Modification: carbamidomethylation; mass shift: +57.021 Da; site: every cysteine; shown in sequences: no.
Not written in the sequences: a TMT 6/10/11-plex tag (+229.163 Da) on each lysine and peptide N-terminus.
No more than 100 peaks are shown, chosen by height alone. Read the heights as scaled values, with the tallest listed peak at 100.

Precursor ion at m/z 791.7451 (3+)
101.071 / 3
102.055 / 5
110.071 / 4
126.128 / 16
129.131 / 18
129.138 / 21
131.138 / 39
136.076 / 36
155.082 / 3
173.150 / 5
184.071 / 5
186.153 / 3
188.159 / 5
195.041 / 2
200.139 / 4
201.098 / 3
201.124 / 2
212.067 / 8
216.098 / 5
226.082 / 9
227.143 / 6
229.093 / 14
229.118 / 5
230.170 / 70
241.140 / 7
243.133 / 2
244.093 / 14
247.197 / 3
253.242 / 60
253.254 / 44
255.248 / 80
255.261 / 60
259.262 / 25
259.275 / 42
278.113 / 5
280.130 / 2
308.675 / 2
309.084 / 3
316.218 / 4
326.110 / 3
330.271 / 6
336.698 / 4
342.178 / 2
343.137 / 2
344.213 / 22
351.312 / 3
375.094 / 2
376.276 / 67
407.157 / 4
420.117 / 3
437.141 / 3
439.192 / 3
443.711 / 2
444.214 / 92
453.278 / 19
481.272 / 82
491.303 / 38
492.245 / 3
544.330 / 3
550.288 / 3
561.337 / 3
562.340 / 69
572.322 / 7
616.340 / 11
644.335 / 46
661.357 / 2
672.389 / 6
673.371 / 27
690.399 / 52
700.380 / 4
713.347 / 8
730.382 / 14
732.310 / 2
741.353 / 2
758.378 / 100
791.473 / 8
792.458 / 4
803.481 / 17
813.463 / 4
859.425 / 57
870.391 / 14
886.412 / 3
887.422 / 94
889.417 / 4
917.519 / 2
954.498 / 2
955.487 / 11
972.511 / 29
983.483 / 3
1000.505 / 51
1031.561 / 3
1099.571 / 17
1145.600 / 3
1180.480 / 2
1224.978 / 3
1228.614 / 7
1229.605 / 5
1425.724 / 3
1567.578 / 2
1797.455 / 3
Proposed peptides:
* NHYNEIVENNNLQADK (confident)
Modifications: only the fixed ones; Formula: C96[13C]8H163N27[15N]2O34; Precursor error: +0.4 ppm; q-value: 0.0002; Protein's organism: Mytilus galloprovincialis; Neutral mass: 2372.213 Da; Order not shown by the fragments: none
Explained peaks: 758.378 b4, 887.422 b5, 444.214 b5^2, 481.272 b2, 230.170 intact tag, 562.340 y3, 376.276 y1, 859.425 a5, 690.399 y4, 1000.505 b6, 644.335 b3, 131.138 reporter, 491.303 y2, 136.076 imm. Y, 972.511 a6, 673.371 y4-17, 344.213 b1, 129.138 reporter, 453.278 a2, 129.131 reporter, 803.481 y5, 1099.571 b7, 126.128 reporter, 730.382 a4, 870.391 b5-17, 244.093 NE internal, 229.093 NN internal, 616.340 a3, 226.082 NE-18 internal, 1228.614 b8, 241.140 b2^2, 672.389 y4-18, 229.118 VE internal, 216.098 NE-28 internal, 278.113 YN internal, 102.055 imm. E, 407.157 YNE internal, 316.218 a1, 110.071 imm. H, 336.698 y4-18^2, 101.071 imm. Q, 1031.561 y7, 550.288 b7^2, 983.483 b6-17, 544.330 y3-18, 492.245 b6-17^2, 201.098 NN-28 internal, 917.519 y6, 342.178 NNL internal, 343.137 NNN internal, 201.124 VE-28 internal, 741.353 b4-17, 243.133 EI internal

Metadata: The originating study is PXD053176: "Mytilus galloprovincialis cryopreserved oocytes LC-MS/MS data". organism=Mytilus galloprovincialis. Conditions of this sample: material: oocytes; multiplexed conditions: seawater control, DMSO 1.5 M, ethylene glycol 1.5 M, each cryoprotectant with flash freezing or monitored slow freezing; fraction: 3. Enzymatic digestion was performed using trypsin. Measurements were performed with LTQ Orbitrap Elite as the instrument.